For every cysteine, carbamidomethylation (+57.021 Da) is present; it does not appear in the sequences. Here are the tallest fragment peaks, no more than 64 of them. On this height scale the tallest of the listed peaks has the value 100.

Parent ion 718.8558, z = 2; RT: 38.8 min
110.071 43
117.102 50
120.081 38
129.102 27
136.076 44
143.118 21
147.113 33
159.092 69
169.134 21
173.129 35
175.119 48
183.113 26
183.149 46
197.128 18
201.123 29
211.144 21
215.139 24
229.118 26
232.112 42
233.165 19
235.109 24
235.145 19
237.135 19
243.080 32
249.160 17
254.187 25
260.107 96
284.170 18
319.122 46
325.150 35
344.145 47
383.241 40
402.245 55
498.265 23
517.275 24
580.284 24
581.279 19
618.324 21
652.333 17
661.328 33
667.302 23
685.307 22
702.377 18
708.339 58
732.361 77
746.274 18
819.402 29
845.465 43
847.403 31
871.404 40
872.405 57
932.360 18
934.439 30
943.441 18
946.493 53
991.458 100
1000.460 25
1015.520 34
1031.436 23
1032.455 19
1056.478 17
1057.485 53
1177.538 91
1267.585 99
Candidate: LDDFTINTN[+0.9840]GGLR
Posterior probability: 0.99
Competing matches: nothing close
Monoisotopic mass: 1435.6943 Da
Bonds covered: 8 of 12
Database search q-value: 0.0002
Protein: Solute carrier family 26 member 3 (SLC26A3, F1N207)
Protein positions: 736-748
Taxon: Bos taurus
Observed mass: 1435.697 Da
Matched peaks: 120.08 immonium F, 175.12 y1, 201.12 a2, 229.12 b2, 344.15 b3, 402.25 y4, 517.28 y5, 618.32 y6, 732.36 y7, 946.49 y9

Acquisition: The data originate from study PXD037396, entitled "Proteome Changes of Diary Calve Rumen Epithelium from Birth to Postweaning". Species: Bos taurus. Sample details: strain: Holstein; material: rumen epithelium. The digest was prepared with trypsin. Peptides were fragmented with HCD and the spectra were recorded on Q Exactive HF.